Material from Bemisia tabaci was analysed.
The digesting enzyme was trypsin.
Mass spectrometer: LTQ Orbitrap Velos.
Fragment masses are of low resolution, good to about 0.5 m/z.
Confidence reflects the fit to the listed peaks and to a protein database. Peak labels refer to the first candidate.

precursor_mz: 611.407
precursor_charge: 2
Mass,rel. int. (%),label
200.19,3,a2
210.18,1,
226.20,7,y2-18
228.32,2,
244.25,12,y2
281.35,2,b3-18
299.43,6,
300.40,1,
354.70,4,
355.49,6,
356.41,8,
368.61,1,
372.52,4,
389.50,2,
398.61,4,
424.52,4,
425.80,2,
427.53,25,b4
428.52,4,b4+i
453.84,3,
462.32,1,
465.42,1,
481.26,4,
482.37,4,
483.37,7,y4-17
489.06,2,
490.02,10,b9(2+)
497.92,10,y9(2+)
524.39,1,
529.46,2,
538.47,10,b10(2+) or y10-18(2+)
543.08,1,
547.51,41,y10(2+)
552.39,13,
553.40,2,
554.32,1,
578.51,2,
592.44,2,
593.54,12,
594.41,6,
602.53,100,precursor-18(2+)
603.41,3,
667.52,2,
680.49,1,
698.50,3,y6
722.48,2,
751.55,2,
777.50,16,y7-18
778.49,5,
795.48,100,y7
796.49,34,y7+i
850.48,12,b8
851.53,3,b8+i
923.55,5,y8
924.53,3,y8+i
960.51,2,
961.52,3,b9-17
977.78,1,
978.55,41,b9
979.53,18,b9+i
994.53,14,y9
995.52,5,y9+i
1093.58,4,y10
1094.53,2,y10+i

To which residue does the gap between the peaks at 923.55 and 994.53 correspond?
Between the peaks lies a gap of 70.98, matching alanine (A), for which the residue mass is 71.04.

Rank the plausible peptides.
KVAKPPTKKPK (near certain)

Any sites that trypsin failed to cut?
Missed cleavages: 2; C-terminal to K1 and K8.